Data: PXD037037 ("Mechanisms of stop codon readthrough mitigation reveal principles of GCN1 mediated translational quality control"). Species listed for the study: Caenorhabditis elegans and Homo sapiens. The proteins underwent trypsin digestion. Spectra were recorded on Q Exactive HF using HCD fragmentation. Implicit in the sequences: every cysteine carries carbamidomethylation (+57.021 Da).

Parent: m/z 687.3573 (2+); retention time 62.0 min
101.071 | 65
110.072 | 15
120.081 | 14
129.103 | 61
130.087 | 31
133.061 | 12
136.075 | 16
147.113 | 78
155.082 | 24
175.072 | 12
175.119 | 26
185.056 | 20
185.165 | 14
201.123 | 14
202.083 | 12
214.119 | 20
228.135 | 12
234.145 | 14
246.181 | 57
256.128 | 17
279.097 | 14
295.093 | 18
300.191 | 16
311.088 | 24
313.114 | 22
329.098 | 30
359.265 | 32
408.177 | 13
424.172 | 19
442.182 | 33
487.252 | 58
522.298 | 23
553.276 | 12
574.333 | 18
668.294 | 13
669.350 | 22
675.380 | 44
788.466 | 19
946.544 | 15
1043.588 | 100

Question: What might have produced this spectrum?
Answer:
  DSQPGTITGTIQR | 0.99

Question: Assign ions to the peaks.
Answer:
* 101.071 = immonium Q
* 175.072 = a2
* 175.119 = y1
* 185.056 = b2-H2O
* 256.128 = int(PGT)
* 313.114 = b3-H2O
* 522.298 = y10²⁺
* 574.333 = y5
* 675.380 = y6
* 788.466 = y7
* 1043.588 = y10

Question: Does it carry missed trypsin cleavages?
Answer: It has none.

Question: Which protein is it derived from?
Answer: Sun domain-containing protein 1 (sun-1, Q20924, Caenorhabditis elegans), residues 42 to 54.